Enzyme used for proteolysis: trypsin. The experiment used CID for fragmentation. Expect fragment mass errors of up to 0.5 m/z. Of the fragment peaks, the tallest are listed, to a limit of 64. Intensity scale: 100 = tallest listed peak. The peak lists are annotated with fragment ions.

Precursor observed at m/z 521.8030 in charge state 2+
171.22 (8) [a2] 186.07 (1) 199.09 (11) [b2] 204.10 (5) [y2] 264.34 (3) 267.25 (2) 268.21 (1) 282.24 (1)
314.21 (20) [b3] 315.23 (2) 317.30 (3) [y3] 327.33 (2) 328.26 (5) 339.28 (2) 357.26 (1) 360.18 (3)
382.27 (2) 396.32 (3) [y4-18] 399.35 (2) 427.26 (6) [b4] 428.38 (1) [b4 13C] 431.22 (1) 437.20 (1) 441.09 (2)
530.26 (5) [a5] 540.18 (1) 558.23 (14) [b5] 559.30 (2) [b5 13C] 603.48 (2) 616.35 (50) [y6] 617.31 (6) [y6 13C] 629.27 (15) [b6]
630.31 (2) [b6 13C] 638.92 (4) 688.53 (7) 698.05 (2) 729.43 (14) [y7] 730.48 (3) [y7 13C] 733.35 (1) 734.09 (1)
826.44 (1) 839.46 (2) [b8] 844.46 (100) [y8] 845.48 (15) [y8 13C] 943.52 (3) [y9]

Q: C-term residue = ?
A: K, that is, lysine.

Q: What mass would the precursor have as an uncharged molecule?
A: Neutral mass = 2 × (m/z − 1.00728) = 1041.591 Da.

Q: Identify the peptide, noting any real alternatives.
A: VVDLMAPLGK
Conf.: 99%
Also possible: none in contention

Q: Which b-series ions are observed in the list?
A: b2, b3, b4, b5, b6 and b8.

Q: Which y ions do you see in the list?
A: y2, y3, y6, y7, y8 and y9.

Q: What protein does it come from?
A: Transcription termination factor Rho (rho, A0A1Z3NDS0, Bdellovibrio bacteriovorus), residues 305 to 314.